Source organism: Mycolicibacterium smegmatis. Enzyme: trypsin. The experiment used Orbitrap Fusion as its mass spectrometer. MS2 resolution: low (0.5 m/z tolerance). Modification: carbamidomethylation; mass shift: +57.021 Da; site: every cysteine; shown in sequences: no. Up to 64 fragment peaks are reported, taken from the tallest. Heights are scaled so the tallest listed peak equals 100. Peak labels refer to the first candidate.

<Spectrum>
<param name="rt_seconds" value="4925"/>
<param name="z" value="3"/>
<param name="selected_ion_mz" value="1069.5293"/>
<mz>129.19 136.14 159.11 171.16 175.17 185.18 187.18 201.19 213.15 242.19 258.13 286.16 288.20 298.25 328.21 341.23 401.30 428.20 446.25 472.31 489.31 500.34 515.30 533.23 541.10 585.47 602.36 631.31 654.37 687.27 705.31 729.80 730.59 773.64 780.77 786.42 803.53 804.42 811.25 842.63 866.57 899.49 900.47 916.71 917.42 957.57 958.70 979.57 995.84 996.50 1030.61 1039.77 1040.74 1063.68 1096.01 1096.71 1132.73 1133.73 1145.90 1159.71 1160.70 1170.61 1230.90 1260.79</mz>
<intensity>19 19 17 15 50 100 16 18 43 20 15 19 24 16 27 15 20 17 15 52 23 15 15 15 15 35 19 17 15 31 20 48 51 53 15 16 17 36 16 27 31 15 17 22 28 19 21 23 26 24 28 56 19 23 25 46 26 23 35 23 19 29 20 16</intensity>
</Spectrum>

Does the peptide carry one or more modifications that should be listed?
No, none.

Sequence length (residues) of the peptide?
Residues: 31.

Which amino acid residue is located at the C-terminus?
R (arginine).

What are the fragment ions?
175.17 is y1; 185.18 is a2; 201.19 is y3²⁺; 213.15 is b2; 288.20 is y2; 328.21 is b3; 401.30 is y3; 472.31 is b5 or y4; 585.47 is y5; 773.64 is y14²⁺; 786.42 is b8-H2O; 804.42 is b8; 842.63 is y7; 866.57 is y16²⁺; 899.49 is b9-H2O; 917.42 is b9; 957.57 is y8; 958.70 is y18-H2O²⁺; 1030.61 is y20-H2O²⁺; 1039.77 is y20²⁺; 1063.68 is parent-H2O³⁺; 1096.01 is y21²⁺; 1145.90 is y22²⁺; 1159.71 is y10; 1160.70 is y10 M+1; 1230.90 is y24²⁺; 1260.79 is y11

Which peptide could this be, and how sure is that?
* LVDSGCDGLVLSGTTGESPTTSDDEKIALLR: very high